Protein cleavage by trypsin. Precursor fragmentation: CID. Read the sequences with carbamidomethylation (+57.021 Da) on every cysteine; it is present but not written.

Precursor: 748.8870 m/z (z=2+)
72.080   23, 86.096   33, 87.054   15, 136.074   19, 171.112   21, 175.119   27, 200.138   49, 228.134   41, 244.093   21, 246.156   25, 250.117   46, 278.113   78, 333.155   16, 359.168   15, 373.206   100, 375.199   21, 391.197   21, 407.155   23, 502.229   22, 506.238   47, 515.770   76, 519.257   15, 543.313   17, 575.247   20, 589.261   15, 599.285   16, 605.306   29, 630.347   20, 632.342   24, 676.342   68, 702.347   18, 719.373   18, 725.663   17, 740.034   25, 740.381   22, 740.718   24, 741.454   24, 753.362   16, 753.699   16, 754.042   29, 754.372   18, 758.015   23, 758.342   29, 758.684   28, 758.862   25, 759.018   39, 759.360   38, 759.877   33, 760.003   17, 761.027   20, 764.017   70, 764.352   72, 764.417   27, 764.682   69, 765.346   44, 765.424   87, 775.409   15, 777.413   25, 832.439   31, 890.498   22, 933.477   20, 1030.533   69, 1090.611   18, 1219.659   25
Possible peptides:
1. NYESILFSGIPEK: 0.99
Elemental formula: C69H105N15O22
Precursor mass error: +2.4 ppm
Explained intensity: 24%
Bond coverage: 7 of 12
Cleavage: one end was not made by the enzyme
Peaks accounted for:
| m/z | ion |
|---|---|
| 373.206 | y3 |
| 278.113 | b2 |
| 250.117 | a2 |
| 86.096 | L/I immonium |
| 777.413 | y7 |
| 1219.659 | y11 |
| 407.155 | b3 |
| 740.381 | p-NH3++ |
| 890.498 | y8 |
| 630.347 | y6 |
| 136.074 | Y immonium |
| 1090.611 | y10 |
| 702.347 | b6-H2O |
| 543.313 | y5 |
| 87.054 | a1 |
| 589.261 | b5-H2O |